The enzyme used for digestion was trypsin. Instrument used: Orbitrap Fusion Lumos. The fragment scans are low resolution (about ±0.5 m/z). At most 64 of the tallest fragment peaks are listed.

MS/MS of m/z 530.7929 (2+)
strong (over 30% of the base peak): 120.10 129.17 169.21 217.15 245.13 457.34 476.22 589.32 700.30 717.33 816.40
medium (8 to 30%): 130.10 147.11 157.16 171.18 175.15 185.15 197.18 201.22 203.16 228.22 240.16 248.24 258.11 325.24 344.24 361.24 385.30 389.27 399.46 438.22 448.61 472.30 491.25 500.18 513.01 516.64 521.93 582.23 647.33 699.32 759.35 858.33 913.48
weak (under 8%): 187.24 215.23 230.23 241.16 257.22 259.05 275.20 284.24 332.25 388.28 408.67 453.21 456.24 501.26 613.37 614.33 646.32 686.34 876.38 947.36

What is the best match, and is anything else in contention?
FPVQLSGGQK (high)

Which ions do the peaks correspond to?
129.17 y(1)-H2O; 147.11 y(1); 217.15 a(2); 245.13 b(2); 257.22 y(2)-H2O; 258.11 y(2)-NH3; 275.20 y(2); 332.25 y(3); 344.24 b(3); 389.27 y(4); 408.67 y(8)(2+); 457.34 y(9)(2+); 472.30 b(4); 476.22 y(5); 521.93 precursor-H2O(2+); 589.32 y(6); 699.32 y(7)-H2O; 700.30 y(7)-NH3; 717.33 y(7); 816.40 y(8); 913.48 y(9)

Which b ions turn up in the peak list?
b2, b3 and b4.

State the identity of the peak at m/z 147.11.
At m/z 147.11: y(1), corresponding to the last residue (K), charge 1+.

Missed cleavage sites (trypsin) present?
Zero.

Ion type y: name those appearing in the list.
y1, y2, y3, y4, y5, y6, y7, y8 and y9.